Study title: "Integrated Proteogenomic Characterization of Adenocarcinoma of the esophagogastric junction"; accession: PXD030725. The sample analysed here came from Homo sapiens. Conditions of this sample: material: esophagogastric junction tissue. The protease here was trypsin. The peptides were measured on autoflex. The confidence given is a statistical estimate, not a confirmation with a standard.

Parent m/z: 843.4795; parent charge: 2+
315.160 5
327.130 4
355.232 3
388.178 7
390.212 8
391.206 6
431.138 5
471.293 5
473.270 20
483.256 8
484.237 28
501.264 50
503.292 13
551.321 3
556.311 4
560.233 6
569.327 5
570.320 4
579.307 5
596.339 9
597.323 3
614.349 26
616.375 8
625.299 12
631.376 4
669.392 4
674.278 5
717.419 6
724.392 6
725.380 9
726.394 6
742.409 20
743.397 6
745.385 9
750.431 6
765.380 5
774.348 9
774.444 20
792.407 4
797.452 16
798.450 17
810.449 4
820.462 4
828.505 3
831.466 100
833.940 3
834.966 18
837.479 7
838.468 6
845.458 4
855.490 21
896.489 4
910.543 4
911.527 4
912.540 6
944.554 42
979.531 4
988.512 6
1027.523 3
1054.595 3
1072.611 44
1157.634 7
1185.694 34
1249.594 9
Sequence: SVSNIIQLGGTIIGSAR
Estimated confidence: 0.99
Molecular formula: C72H128N22O24; Calculated mass: 1684.9472 Da; Cleavages seen: 11 of 16; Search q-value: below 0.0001; Protein: ATP-dependent 6-phosphofructokinase, liver type (PFKL, P17858); Taxon: Homo sapiens; Observed mass: 1684.944 Da; Termini: one end was not made by the enzyme; Stretches of unproven order: S1-V2, S3-N4, G14-R17
Fragment ions: 355.232 IIQ internal, 388.178 b4, 390.212 y4, 473.270 a5, 483.256 b5-H2O, 484.237 b5-NH3, 501.264 b5, 503.292 y5, 596.339 b6-H2O, 597.323 b6-NH3, 614.349 b6, 616.375 y6, 717.419 y7, 724.392 b7-H2O, 725.380 b7-NH3, 742.409 b7, 750.431 y15++, 774.444 y8, 831.466 y9, 834.966 prec-NH3++, 837.479 b8-H2O, 838.468 b8-NH3, 855.490 b8, 944.554 y10, 1054.595 y11-H2O, 1072.611 y11, 1185.694 y12